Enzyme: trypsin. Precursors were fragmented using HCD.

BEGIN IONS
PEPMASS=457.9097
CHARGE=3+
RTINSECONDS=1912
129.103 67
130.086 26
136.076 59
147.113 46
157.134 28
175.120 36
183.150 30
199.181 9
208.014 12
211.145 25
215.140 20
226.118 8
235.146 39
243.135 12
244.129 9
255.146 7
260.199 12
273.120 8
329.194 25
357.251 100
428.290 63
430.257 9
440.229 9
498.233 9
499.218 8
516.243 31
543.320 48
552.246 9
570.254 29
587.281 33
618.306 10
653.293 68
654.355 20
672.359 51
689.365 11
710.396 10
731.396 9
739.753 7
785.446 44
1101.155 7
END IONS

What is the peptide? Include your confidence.
DKTNGALEDAPLK, probability 99%

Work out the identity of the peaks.
  147.113 y1
  260.199 y2
  357.251 y3
  428.290 y4
  543.320 y5
  672.359 y6
  785.446 y7
  244.129 b2
  516.243 b5
  587.281 b6
  129.103 y1-H2O
  130.086 y1-NH3
  654.355 y6-H2O
  226.118 b2-H2O
  498.233 b5-H2O
  499.218 b5-NH3
  570.254 b6-NH3
  183.150 internal PL-CO
  211.145 internal PL
  215.140 internal LE-CO
  243.135 internal LE
  273.120 internal TNG

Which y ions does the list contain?
y1, y2, y3, y4, y5, y6 and y7.

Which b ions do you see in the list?
b2, b5 and b6.